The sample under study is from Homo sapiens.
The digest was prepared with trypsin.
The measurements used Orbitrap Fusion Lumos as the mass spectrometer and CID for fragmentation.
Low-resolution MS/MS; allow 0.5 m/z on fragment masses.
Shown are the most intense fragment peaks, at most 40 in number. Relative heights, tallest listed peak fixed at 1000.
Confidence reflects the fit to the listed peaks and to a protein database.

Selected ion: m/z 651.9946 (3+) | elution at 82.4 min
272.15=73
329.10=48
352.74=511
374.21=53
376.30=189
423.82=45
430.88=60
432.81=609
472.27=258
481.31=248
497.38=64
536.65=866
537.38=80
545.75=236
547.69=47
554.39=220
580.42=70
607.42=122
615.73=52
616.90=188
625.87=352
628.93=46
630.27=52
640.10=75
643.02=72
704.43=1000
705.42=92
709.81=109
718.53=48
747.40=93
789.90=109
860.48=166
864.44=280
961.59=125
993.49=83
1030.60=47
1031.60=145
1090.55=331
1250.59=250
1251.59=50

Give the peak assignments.
352.74: y4^2, 374.21: b4^2, 376.30: y1, 430.88: b5^2, 432.81: y5^2, 472.27: b6-H2O^2, 481.31: b6^2, 497.38: y6^2, 536.65: b7-H2O^2, 545.75: b7^2, 547.69: y7^2, 607.42: y3, 616.90: b8-H2O^2, 625.87: b8^2, 704.43: y4, 705.42: y4+i, 709.81: b10^2, 747.40: b4, 789.90: b11^2, 860.48: b5, 864.44: y5, 961.59: b6, 993.49: y6, 1090.55: b7, 1250.59: b8, 1251.59: b8+i

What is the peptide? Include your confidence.
(+229.16)-C(+57.02)PLM(+15.99)LTEC(+57.02)PAC(+57.02)K(+229.16) (99%)